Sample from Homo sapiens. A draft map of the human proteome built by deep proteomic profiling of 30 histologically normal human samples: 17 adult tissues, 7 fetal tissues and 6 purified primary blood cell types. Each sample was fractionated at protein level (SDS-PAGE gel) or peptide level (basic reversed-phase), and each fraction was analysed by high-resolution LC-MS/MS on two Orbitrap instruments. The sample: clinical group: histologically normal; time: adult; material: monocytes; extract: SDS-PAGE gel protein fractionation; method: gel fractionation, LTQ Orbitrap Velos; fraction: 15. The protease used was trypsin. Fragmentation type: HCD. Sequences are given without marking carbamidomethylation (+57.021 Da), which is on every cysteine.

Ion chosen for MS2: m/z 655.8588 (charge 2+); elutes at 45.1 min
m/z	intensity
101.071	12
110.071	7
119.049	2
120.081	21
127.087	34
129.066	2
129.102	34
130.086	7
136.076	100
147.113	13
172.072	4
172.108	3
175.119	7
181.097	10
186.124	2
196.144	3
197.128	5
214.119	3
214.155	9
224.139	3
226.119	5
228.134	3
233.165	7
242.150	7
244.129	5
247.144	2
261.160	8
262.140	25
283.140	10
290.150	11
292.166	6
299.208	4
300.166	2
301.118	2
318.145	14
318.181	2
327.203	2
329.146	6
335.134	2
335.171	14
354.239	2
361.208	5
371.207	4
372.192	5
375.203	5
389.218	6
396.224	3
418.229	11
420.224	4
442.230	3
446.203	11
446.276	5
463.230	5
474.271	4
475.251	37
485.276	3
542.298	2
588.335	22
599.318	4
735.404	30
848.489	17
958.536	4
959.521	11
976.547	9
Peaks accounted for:
147.11	y1 +K
262.14	y2 +D
361.21	y3 +V
418.23	y4 +G
475.25	y5 +G
588.34	y6 +L
735.40	y7 +F
848.49	y8 +I
976.55	y9 +Q
335.17	b2 +[+43.0058]-YK
463.23	b3 +Q
129.10	y1-H2O
130.09	y1-NH3
244.13	y2-H2O
958.54	y9-H2O
959.52	y9-NH3
318.15	b2-NH3
446.20	b3-NH3
214.12	GGV internal
214.16	QI-CO internal
228.13	LGG internal
233.17	IF-CO internal
242.15	QI internal
261.16	IF internal
318.18	FLG internal
327.20	LGGV internal
329.15	GGVD internal
375.20	FLGG internal
389.22	QIF internal
101.07	immonium Q
120.08	immonium F
136.08	immonium Y
Possible peptides:
#1 [+43.0058]-YKQIFLGGVDK (strong)
Precursor neutral mass: 1309.703 Da